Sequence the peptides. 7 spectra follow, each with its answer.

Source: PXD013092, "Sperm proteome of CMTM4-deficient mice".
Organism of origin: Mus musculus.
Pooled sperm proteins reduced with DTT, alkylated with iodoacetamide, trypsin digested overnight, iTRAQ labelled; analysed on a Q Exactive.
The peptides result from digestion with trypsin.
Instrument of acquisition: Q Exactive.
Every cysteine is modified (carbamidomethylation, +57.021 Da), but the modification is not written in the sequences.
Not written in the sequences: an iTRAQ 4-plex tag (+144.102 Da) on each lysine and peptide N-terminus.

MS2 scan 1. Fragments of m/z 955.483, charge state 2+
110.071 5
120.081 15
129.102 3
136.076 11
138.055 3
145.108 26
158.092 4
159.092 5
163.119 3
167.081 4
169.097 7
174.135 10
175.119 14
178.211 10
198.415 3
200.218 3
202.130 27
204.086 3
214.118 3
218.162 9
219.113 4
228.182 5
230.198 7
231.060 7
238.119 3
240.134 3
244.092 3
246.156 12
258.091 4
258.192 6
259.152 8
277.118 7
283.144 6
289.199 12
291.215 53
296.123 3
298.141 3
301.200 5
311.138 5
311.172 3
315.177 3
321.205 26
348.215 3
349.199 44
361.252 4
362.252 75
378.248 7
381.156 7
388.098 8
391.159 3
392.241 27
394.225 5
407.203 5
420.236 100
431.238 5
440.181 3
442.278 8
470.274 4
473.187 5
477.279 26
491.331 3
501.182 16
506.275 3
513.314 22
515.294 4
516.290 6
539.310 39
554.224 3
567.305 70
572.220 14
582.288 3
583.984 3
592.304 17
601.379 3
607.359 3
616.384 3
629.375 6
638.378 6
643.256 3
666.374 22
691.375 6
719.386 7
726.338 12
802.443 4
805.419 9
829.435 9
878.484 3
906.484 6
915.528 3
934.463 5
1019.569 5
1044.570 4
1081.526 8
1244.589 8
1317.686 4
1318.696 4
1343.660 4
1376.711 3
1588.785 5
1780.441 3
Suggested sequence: GFAFVYFENVDDAK
Reliability: very strong
Fragment assignments:
m/z 120.08: Imm-F
m/z 136.08: Imm-Y
m/z 145.11: tag ion
m/z 174.14: a(1)
m/z 202.13: b(1)
m/z 214.12: internal NV
m/z 219.11: internal FA
m/z 231.06: internal DD
m/z 244.09: internal EN
m/z 277.12: internal FE
m/z 283.14: internal YF-28
m/z 291.22: y(1)
m/z 311.14: internal YF
m/z 321.21: a(2)
m/z 349.20: b(2)
m/z 362.25: y(2)
m/z 391.16: internal FEN
m/z 392.24: a(3)
m/z 420.24: b(3)
m/z 440.18: internal YFE
m/z 477.28: y(3)
m/z 539.31: a(4)
m/z 554.22: internal YFEN
m/z 567.31: b(4)
m/z 592.30: y(4)
m/z 638.38: a(5)
m/z 666.37: b(5)
m/z 691.38: y(5)
m/z 805.42: y(6)
m/z 829.44: b(6)
m/z 934.46: y(7)
m/z 1081.53: y(8)
m/z 1244.59: y(9)
m/z 1343.66: y(10)

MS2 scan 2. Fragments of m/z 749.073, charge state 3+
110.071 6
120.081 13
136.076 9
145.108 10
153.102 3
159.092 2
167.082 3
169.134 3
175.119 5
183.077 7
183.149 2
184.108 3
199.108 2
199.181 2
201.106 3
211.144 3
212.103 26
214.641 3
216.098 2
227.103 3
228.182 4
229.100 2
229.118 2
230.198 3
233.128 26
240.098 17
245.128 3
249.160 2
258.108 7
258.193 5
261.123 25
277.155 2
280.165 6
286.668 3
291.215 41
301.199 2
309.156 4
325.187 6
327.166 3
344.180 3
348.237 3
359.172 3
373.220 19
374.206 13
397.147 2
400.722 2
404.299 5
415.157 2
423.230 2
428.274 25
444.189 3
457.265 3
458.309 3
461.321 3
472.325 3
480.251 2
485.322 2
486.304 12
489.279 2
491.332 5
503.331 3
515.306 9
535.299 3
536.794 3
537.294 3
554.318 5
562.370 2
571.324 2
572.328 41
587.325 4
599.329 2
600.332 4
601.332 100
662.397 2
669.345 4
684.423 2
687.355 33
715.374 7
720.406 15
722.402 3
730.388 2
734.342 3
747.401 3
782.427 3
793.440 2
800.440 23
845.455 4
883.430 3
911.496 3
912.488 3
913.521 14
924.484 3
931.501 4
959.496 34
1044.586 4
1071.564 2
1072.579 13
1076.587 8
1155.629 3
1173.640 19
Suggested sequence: LDLDFPNLPYLIDGSHK
Reliability: very strong
Fragment assignments:
m/z 110.07: Imm-H
m/z 120.08: Imm-F
m/z 136.08: Imm-Y
m/z 145.11: tag ion
m/z 183.15: internal LP-28
m/z 184.11: internal PN-28
m/z 211.14: internal LP
m/z 212.10: internal PN
m/z 214.64: y(2)^2
m/z 229.12: internal DL
m/z 230.20: a(1)
m/z 233.13: internal PY-28
m/z 245.13: internal FP
m/z 249.16: internal YL-28
m/z 258.19: b(1)
m/z 261.12: internal PY
m/z 277.16: internal YL
m/z 286.67: y(4)^2
m/z 291.22: y(1)
m/z 325.19: internal PNL
m/z 344.18: y(5)^2
m/z 359.17: internal FPN
m/z 373.22: b(2)
m/z 374.21: internal LPY
m/z 397.15: internal DGSH
m/z 400.72: y(6)^2
m/z 428.27: y(2)
m/z 457.27: y(7)^2
m/z 458.31: a(3)
m/z 486.30: b(3)
m/z 515.31: y(3)
m/z 554.32: y(4)-18
m/z 572.33: y(4)
m/z 587.33: y(9)^2
m/z 601.33: b(4)
m/z 669.35: y(5)-18
m/z 687.36: y(5)
m/z 730.39: b(5)-18
m/z 782.43: y(6)-18
m/z 800.44: y(6)
m/z 845.46: b(6)
m/z 913.52: y(7)
m/z 931.50: a(7)
m/z 959.50: b(7)
m/z 1044.59: a(8)
m/z 1072.58: b(8)
m/z 1076.59: y(8)
m/z 1155.63: y(9)-18
m/z 1173.64: y(9)

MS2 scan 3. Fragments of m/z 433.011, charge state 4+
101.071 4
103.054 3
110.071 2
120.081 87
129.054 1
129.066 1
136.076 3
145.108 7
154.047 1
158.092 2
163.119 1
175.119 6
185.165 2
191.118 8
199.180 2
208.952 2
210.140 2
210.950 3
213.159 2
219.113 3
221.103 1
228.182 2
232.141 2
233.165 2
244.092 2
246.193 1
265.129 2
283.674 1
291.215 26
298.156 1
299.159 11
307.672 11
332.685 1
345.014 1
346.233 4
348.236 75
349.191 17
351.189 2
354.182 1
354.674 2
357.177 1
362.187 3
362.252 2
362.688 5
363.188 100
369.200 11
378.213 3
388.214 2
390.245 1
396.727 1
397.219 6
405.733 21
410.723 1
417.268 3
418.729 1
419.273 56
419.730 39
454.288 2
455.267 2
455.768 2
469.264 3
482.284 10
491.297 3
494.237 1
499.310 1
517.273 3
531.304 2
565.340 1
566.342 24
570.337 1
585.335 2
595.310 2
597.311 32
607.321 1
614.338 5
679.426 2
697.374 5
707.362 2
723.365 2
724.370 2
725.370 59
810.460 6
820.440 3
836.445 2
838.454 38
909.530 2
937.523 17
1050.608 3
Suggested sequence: SHIDQLVLIFAGK
Reliability: very strong
Fragment assignments:
m/z 101.07: Imm-Q
m/z 110.07: Imm-H
m/z 120.08: Imm-F
m/z 129.07: internal AG
m/z 145.11: tag ion
m/z 185.17: internal LV-28
m/z 191.12: internal FA-28
m/z 210.14: y(3)^2
m/z 213.16: internal LV
m/z 219.11: internal FA
m/z 232.14: b(1)
m/z 244.09: internal DQ
m/z 283.67: y(4)^2
m/z 291.22: y(1)
m/z 299.16: b(4)^2
m/z 348.24: y(2)
m/z 351.19: b(2)-18
m/z 354.18: b(5)-18^2
m/z 354.67: b(5)-17^2
m/z 357.18: internal IDQ
m/z 363.19: b(5)^2
m/z 369.20: b(2)
m/z 410.72: b(6)-18^2
m/z 419.27: y(3)
m/z 419.73: b(6)^2
m/z 454.29: a(3)
m/z 469.26: b(7)^2
m/z 482.28: b(3)
m/z 494.24: internal HIDQ
m/z 566.34: y(4)
m/z 597.31: b(4)
m/z 679.43: y(5)
m/z 697.37: a(5)
m/z 707.36: b(5)-18
m/z 725.37: b(5)
m/z 810.46: a(6)
m/z 820.44: b(6)-18
m/z 838.45: b(6)
m/z 909.53: a(7)
m/z 937.52: b(7)
m/z 1050.61: b(8)

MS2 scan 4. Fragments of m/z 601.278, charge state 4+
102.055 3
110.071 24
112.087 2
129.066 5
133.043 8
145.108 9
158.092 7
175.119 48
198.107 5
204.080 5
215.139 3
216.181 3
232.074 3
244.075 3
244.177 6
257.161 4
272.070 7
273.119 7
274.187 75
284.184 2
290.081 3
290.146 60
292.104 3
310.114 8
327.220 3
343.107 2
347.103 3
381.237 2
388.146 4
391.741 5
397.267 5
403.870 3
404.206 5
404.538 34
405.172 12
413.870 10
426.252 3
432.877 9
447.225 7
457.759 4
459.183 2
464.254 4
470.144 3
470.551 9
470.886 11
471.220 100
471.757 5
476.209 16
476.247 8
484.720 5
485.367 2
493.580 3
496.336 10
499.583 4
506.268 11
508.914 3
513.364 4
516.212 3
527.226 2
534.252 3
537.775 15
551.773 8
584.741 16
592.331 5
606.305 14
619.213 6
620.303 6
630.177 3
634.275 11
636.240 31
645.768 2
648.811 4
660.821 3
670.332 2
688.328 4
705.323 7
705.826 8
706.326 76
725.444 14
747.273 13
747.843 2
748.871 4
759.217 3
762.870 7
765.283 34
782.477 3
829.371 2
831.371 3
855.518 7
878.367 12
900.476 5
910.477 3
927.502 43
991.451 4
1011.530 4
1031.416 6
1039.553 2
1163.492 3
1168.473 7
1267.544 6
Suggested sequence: VHKECCHGDLLECADDR
Reliability: very strong
Fragment assignments:
m/z 102.06: Imm-E
m/z 110.07: Imm-H
m/z 112.09: Imm-R-17
m/z 133.04: Imm-C(cam)
m/z 145.11: tag ion
m/z 158.09: y(1)-17
m/z 175.12: y(1)
m/z 204.08: internal CA-28
m/z 216.18: a(1)
m/z 232.07: internal CA
m/z 244.18: b(1)
m/z 272.07: internal EC-18
m/z 273.12: y(2)-17
m/z 290.08: internal EC
m/z 290.15: y(2)
m/z 310.11: y(5)-17^2
m/z 327.22: b(3)^2
m/z 347.10: internal CAD
m/z 381.24: b(2)
m/z 388.15: y(3)-17
m/z 391.74: b(4)^2
m/z 405.17: y(3)
m/z 413.87: b(7)^3
m/z 432.88: b(8)^3
m/z 459.18: y(4)-17
m/z 470.14: internal CHGD
m/z 471.22: b(9)^3
m/z 471.76: b(5)^2
m/z 476.21: y(4)
m/z 508.91: b(10)^3
m/z 551.77: b(6)^2
m/z 619.21: y(5)-17
m/z 620.30: b(7)^2
m/z 636.24: y(5)
m/z 648.81: b(8)^2
m/z 706.33: b(9)^2
m/z 747.27: y(6)-18
m/z 762.87: b(10)^2
m/z 765.28: y(6)
m/z 782.48: b(4)
m/z 878.37: y(7)
m/z 991.45: y(8)
m/z 1163.49: y(10)

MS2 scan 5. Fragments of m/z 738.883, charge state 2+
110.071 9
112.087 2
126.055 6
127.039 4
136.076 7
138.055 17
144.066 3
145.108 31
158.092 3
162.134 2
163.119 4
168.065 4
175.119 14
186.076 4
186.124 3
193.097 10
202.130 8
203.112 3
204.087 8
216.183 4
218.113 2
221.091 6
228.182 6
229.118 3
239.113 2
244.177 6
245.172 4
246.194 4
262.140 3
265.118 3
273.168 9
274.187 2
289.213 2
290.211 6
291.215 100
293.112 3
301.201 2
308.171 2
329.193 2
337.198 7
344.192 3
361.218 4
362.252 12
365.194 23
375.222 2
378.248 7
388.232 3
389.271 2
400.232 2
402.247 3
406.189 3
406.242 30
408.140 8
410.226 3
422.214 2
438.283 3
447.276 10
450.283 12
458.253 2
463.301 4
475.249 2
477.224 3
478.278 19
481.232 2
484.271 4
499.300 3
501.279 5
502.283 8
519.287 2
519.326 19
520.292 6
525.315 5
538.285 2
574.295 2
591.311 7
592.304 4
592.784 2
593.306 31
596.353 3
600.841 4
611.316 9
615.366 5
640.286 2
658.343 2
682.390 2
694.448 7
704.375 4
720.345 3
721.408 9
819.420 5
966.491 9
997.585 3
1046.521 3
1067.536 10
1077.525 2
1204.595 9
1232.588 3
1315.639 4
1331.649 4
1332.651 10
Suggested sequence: QHTFVETESVR
Reliability: strong
Fragment assignments:
m/z 110.07: Imm-H
m/z 112.09: Imm-R-17
m/z 145.11: tag ion
m/z 158.09: y(1)-17
m/z 175.12: y(1)
m/z 245.17: a(1)
m/z 273.17: b(1)
m/z 274.19: y(2)
m/z 344.19: y(3)-17
m/z 361.22: y(3)
m/z 410.23: b(2)
m/z 591.31: y(5)
m/z 658.34: b(4)
m/z 720.35: y(6)
m/z 819.42: y(7)
m/z 966.49: y(8)
m/z 1067.54: y(9)
m/z 1204.60: y(10)

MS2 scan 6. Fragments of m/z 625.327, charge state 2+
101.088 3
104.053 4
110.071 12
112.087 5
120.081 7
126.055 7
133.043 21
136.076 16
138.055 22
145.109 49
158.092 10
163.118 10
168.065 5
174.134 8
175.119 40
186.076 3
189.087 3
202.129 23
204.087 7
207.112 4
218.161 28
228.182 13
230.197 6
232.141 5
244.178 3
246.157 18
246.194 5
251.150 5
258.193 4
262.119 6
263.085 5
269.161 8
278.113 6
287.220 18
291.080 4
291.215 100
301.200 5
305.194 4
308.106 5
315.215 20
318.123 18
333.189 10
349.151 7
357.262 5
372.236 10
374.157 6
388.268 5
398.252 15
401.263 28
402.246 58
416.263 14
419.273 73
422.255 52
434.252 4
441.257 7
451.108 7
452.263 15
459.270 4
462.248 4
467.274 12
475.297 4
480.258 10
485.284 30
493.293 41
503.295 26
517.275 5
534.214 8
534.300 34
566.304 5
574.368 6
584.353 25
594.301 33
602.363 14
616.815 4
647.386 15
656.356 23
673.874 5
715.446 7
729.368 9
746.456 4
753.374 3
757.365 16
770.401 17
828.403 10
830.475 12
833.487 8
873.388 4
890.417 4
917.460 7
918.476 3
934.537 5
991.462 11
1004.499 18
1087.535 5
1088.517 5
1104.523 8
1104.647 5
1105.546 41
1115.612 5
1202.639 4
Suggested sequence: TSFNYAMK
Reliability: very strong
Fragment assignments:
m/z 104.05: Imm-M
m/z 120.08: Imm-F
m/z 136.08: Imm-Y
m/z 145.11: tag ion
m/z 218.16: a(1)
m/z 246.16: b(1)
m/z 291.22: y(1)
m/z 305.19: a(2)
m/z 333.19: b(2)
m/z 349.15: internal SFN
m/z 422.26: y(2)
m/z 452.26: a(3)
m/z 462.25: b(3)-18
m/z 480.26: b(3)
m/z 493.29: y(3)
m/z 566.30: a(4)
m/z 594.30: b(4)
m/z 616.82: parent-17^2
m/z 656.36: y(4)
m/z 729.37: a(5)
m/z 753.37: y(5)-17
m/z 757.37: b(5)
m/z 770.40: y(5)
m/z 828.40: b(6)
m/z 917.46: y(6)
m/z 1004.50: y(7)

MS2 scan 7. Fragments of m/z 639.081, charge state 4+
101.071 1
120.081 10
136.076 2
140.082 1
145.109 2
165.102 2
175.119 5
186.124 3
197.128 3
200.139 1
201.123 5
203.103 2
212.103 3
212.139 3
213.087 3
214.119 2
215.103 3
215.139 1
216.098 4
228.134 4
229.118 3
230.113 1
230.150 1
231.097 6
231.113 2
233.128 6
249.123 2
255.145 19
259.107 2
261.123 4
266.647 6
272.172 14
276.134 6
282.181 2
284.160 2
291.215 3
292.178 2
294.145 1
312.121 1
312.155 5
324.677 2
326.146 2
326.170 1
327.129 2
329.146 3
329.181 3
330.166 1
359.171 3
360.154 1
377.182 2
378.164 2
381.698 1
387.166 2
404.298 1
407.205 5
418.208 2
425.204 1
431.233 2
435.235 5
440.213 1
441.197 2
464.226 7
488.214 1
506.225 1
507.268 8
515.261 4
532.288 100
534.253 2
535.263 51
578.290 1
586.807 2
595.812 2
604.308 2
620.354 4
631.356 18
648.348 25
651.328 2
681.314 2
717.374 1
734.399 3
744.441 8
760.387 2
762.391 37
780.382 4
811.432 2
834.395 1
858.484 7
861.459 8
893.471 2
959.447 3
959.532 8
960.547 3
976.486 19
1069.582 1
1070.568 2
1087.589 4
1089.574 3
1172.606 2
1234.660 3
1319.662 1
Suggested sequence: FDGALNVDLTEFQTNLVPYPR
Reliability: very strong
Fragment assignments:
m/z 101.07: Imm-Q
m/z 120.08: Imm-F
m/z 136.08: Imm-Y
m/z 145.11: tag ion
m/z 175.12: y(1)
m/z 186.12: internal NV-28
m/z 197.13: internal VP
m/z 200.14: internal LN-28
m/z 201.12: internal DL-28
m/z 203.10: internal TE-28
m/z 212.10: internal QT-18
m/z 213.09: internal TE-18
m/z 214.12: internal NV
m/z 215.10: internal VD
m/z 215.14: internal LT
m/z 216.10: internal TN
m/z 228.13: internal LN
m/z 229.12: internal DL
m/z 230.11: internal QT
m/z 231.10: internal TE
m/z 233.13: internal PY-28
m/z 255.15: y(2)-17
m/z 261.12: internal PY
m/z 266.65: y(4)^2
m/z 272.17: y(2)
m/z 276.13: internal FQ
m/z 292.18: b(1)
m/z 312.16: internal DLT-18
m/z 329.15: internal NVD
m/z 329.18: internal TNL
m/z 330.17: internal DLT
m/z 359.17: internal FQT-18
m/z 360.15: internal TEF-18
m/z 377.18: internal FQT
m/z 378.16: internal TEF
m/z 407.21: b(2)
m/z 418.21: y(3)-17
m/z 435.24: y(3)
m/z 464.23: b(3)
m/z 506.23: internal TEFQ
m/z 507.27: a(4)
m/z 515.26: y(4)-17
m/z 532.29: y(4)
m/z 535.26: b(4)
m/z 620.35: a(5)
m/z 631.36: y(5)
m/z 648.35: b(5)
m/z 734.40: a(6)
m/z 744.44: y(6)
m/z 762.39: b(6)
m/z 858.48: y(7)
m/z 861.46: b(7)
m/z 959.53: y(8)
m/z 976.49: b(8)
m/z 1069.58: y(9)-18
m/z 1070.57: y(9)-17
m/z 1087.59: y(9)
m/z 1089.57: b(9)
m/z 1172.61: b(10)-18
m/z 1234.66: y(10)
m/z 1319.66: b(11)